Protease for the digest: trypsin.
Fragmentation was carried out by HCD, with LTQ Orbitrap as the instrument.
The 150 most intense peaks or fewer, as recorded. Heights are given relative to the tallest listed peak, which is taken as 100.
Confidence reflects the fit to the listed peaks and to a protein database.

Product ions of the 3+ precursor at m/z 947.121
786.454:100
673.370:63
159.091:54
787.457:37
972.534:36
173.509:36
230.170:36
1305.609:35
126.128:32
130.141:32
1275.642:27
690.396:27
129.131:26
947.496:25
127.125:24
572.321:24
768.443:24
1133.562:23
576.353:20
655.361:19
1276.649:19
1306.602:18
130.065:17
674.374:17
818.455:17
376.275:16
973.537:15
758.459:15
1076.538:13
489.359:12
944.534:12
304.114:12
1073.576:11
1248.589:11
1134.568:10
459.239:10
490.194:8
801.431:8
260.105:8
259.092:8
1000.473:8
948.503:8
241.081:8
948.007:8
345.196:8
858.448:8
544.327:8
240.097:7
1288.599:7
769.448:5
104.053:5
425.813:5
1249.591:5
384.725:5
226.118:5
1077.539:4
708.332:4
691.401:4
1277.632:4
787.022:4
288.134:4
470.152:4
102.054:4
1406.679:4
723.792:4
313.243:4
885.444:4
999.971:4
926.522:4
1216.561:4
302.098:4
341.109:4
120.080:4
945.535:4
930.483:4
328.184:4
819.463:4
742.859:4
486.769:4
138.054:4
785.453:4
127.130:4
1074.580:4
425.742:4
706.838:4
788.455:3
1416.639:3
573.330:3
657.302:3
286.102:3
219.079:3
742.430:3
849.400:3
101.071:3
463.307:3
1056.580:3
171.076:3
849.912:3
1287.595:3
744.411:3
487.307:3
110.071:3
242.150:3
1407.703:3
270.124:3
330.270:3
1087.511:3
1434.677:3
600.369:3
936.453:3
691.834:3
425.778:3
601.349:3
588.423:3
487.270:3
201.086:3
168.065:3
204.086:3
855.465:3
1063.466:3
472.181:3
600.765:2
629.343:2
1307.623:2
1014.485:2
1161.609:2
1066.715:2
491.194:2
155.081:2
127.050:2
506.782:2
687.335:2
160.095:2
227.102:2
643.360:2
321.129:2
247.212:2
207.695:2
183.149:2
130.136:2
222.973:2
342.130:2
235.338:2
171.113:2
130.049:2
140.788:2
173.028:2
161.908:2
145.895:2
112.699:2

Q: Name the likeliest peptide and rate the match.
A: [TMT6plex]-DNLTLWTSDMQGDGEEQNK[TMT6plex]EA
ID confidence: 99%

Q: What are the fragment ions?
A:
imm. Q: 101.071
imm. E: 102.054
imm. M: 104.053
reporter: 126.128
reporter: 127.125
reporter: 127.130
reporter: 129.131
reporter: 130.136
reporter: 130.141
imm. W: 159.091
imm. W M+1: 160.095
y2-H2O: 201.086
tag ion: 230.170
internal-EE-H2O: 241.081
internal-EE: 259.092
internal-MQ: 260.105
internal-WT-H2O: 270.124
internal-TSD-H2O: 286.102
internal-WT: 288.134
internal-DGE: 302.098
internal-TSD: 304.114
b1: 345.196
b2: 459.239
internal-K[TMT6plex]E: 487.307
internal-WTSD: 490.194
internal-WTSD M+1: 491.194
a3: 544.327
b3: 572.321
b3 M+1: 573.330
y3: 576.353
internal-QNK[TMT6plex]: 600.369
internal-NK[TMT6plex]E: 601.349
b4-H2O: 655.361
b4: 673.370
b4 M+1: 674.374
y4: 690.396
y4 M+1: 691.401
y11-H2O++: 708.332
a5: 758.459
b5-H2O: 768.443
b5-H2O M+1: 769.448
b5: 786.454
b5 M+1: 787.457
b5 M+2: 788.455
y5-NH3: 801.431
y5: 818.455
y5 M+1: 819.463
a6: 944.534
a6 M+1: 945.535
b6: 972.534
b6 M+1: 973.537
b7: 1073.576
b7 M+1: 1074.580
y7: 1076.538
y7 M+1: 1077.539
y8: 1133.562
y8 M+1: 1134.568
y9: 1248.589
y9 M+1: 1249.591
b9: 1275.642
b9 M+1: 1276.649
y10-H2O: 1287.595
y10: 1305.609
y10 M+1: 1306.602
b10: 1406.679
y11-NH3: 1416.639

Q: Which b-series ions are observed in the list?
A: b1, b2, b3, b4, b5, b6, b7, b9 and b10.

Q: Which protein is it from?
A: 14-3-3 protein epsilon (YWHAE, P62258), residues 226 to 246.

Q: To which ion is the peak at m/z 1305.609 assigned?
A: It is y10 at m/z 1305.609: the last 10 residues (GDGEEQNKEA), charge 1+.